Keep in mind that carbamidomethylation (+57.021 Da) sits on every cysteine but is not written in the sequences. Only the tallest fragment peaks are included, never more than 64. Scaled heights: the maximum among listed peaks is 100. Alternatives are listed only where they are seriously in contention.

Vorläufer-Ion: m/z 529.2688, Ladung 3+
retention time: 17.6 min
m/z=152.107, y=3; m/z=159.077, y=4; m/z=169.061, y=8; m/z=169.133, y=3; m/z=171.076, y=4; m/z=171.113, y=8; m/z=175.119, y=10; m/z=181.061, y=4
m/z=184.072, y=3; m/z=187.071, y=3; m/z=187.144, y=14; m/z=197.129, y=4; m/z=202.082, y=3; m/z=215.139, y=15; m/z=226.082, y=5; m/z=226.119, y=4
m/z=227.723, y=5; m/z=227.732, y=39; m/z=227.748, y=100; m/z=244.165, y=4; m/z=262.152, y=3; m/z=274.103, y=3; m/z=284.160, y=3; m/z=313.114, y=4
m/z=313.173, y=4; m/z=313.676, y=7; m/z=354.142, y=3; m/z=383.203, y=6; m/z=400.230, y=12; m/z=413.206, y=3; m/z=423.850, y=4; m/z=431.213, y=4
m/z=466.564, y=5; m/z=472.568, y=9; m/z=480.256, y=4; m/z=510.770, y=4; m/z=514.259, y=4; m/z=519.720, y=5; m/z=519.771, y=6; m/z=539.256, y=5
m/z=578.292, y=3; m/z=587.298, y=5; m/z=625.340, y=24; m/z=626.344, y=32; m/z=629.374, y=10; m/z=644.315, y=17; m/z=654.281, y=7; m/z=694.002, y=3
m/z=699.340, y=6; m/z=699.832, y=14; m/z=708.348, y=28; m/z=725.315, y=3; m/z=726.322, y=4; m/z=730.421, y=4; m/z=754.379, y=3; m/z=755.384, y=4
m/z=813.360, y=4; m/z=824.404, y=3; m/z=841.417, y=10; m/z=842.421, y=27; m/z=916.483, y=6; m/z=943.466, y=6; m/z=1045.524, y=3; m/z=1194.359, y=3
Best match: GIQNQEGETTGARPK, 99%
Formula: C64H108N22O25; Calculated mass: 1584.7856 Da; Backbone bonds with an ion: 8 of 14; Order not fixed by the main ion series: G1-I2, G7-E8, T10-R13, P14-K15
Explained peaks:
244.17	y2
629.37	y6
730.42	y7
916.48	y9
1045.52	y10
587.30	y11^2+
644.32	y12^2+
708.35	y13^2+
472.57	y13^3+
171.11	b2
514.26	y10-H2O^2+
578.29	y11-H2O^2+
699.34	y13-H2O^2+
699.83	y13-NH3^2+
Probably mixed in: LTSEPQPQR, charge 2, m/z 528.28; its peaks: y1 175.12, b2 215.14, y3 400.23, b4 431.21, y5 625.34, y6 754.38, y7 841.42

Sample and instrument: Cleavage enzyme: trypsin. These are HCD spectra.